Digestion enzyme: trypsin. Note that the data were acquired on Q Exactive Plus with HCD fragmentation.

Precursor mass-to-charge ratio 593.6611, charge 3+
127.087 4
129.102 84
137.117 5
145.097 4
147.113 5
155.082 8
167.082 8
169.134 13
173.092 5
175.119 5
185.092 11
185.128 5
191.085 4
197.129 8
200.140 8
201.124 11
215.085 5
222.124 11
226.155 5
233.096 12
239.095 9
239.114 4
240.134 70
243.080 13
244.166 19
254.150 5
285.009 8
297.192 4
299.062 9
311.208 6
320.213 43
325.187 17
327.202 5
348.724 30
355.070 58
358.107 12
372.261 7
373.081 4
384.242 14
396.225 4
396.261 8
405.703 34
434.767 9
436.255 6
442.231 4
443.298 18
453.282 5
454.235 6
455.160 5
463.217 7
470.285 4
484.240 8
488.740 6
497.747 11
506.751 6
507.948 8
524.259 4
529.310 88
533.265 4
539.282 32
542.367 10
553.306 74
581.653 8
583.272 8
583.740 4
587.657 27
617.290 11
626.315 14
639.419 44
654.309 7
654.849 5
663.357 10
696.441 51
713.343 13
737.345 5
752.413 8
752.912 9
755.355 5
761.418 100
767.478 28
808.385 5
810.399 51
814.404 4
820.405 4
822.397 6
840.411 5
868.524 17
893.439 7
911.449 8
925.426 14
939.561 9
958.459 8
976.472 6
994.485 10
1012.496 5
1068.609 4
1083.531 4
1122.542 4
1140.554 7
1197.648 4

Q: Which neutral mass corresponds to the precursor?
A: It is 1777.961 Da, since (m/z − 1.00728) × 3 gives that value.

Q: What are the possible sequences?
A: EKPVQEEATAGPVAKPK
Certainty: 0.99

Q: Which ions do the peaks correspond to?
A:
y1 +K 147.113
y2 +P 244.166
y3 +K 372.261
y4 +A 443.298
y5 +V 542.367
y6 +P 639.419
y6++ 320.213
y7 +G 696.441
y7++ 348.724
y8 +A 767.478
y8++ 384.242
y9 +T 868.524
y9++ 434.767
y10 +A 939.561
y10++ 470.285
y11 +E 1068.609
y12 +E 1197.648
y13++ +Q 663.357
y15++ +PV 761.418
y15+++ 507.948
b7 840.411
b8 +A 911.449
b9 +T 1012.496
b9++ 506.751
b10 +A 1083.531
b11 +G 1140.554
y1-H2O 129.102
y2-H2O 226.155
y13-NH3++ 654.849
y15-H2O++ 752.413
y15-NH3++ 752.912
b2-H2O 240.134
b4-H2O 436.255
b7-H2O 822.397
b8-H2O 893.439
b9-H2O 994.485
b9-H2O++ 497.747
b10-H2O++ 533.265
b11-H2O 1122.542
a3 327.202
parent-H2O+++ 587.657
internal GP-CO 127.087
internal AT-CO 145.097
internal GP 155.082
internal PV-CO 169.134
internal AT 173.092
internal PV 197.129
internal AK 200.140
internal GPV 254.150
internal AKP 297.192
internal PVQ 325.187
internal PVAK 396.261
internal KPVQ 453.282
internal PVQEE 583.272
internal PVQEEA 654.309